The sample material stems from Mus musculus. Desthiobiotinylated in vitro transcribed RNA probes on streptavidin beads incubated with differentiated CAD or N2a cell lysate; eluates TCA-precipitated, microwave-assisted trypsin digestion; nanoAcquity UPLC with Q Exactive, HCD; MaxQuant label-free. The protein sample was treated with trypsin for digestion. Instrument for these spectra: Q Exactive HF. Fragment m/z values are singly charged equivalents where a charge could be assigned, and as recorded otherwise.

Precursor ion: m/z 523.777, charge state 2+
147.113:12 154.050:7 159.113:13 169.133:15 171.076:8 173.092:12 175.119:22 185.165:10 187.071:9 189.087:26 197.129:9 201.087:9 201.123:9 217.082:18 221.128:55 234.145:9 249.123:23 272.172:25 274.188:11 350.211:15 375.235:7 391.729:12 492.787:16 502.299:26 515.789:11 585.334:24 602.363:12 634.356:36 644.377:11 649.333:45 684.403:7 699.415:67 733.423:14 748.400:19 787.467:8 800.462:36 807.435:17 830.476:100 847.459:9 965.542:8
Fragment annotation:
- 830.476: y7
- 634.356: y5
- 189.087: a2
- 217.082: b2
- 733.423: y6
- 147.113: y1
- 234.145: y2
Ranking:
- SEPVTWLSK - 99%
Modified residues: none | Protein: Transcription termination factor 2 (Ttf2, Q5NC05) | Position in protein: 601-609 | Order not shown by the fragments: S1-E2, T5-L7